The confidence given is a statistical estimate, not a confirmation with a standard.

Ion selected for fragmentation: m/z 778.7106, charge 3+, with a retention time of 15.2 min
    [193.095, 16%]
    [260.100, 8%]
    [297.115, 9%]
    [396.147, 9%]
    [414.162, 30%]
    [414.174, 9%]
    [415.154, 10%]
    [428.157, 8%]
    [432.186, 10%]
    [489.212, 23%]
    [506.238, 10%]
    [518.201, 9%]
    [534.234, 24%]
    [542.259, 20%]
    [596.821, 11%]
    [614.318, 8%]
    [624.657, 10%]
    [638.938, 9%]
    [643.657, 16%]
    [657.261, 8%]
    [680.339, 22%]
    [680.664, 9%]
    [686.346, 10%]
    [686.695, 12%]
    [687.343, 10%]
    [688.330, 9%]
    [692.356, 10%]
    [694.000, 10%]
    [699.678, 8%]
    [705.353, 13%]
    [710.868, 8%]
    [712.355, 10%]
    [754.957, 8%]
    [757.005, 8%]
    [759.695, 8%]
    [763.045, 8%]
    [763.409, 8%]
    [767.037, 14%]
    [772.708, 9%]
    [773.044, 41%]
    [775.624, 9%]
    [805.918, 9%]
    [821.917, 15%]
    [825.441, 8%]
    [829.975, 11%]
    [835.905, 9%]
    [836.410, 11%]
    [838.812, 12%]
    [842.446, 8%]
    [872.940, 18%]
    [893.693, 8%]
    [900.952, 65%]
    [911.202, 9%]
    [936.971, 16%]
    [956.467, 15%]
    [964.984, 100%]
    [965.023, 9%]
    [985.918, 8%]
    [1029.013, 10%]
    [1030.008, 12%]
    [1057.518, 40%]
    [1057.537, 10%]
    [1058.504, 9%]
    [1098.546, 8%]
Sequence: GYGQGAGTLSTDKGESLGIKHEE
Est. probability: 0.90
Mass error: -1.5 ppm
Matched intensity: 50%
Cleavages seen: 10 of 22
Protein's organism: Mus musculus
Observed mass: 2333.110 Da
What each peak is:
a2 193.10
b3-H2O 260.10
y3-H2O 396.15
y3 414.16
a6 506.24
b6 534.23
y4 542.26
y20³⁺ 686.35
y21³⁺ 705.35
y6 712.36
prec-H2O³⁺ 772.71
prec-NH3³⁺ 773.04
y15²⁺ 821.92
y7 825.44
y17²⁺ 900.95
y19-NH3²⁺ 956.47
y19²⁺ 964.98
y20²⁺ 1029.01
y21²⁺ 1057.52
y10 1098.55

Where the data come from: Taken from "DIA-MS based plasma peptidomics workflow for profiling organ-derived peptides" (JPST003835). The sample was sourced from Mus musculus. Conditions of this sample: material: kidney; extract: endogenous peptide extract. Take into account that no protease digestion was applied to these peptides. MS instrument: timsTOF HT.